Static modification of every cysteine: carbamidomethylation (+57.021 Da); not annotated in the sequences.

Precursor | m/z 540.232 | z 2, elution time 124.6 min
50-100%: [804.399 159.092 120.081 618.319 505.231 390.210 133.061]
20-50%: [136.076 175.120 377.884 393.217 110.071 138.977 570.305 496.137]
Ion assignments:
* 175.120 = y1
* 390.210 = y3
* 505.231 = y4
* 618.319 = y5
* 804.399 = y6
* 159.092 = imm W
Peptide call: DCWIDNTR (prob. 99%)
Elemental formula: C44H66N14O16S; Theoretical neutral mass: 1078.4502 Da; Protein: Phosphatidylcholine-sterol acyltransferase (LCAT, P04180); Residues: 97-104; Measured neutral mass: 1078.449 Da

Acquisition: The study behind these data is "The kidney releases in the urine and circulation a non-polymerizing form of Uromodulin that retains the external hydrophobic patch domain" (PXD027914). Source species: Homo sapiens. Immunoprecipitation with anti-THP+EHP antibody; urea denaturation, TCEP reduction, chloroacetamide alkylation, PNGase F deglycosylation, trypsin/LysC or chymotrypsin digestion, C18 cleanup; Orbitrap Fusion Lumos (CID or EThcD) or Exploris 480 with FAIMS. Experimental condition: material: urine; method: Orbitrap Exploris 480, FAIMS 3 compensation voltages, 180 min gradient. Digestion protease: trypsin. Note that fragmentation was by HCD.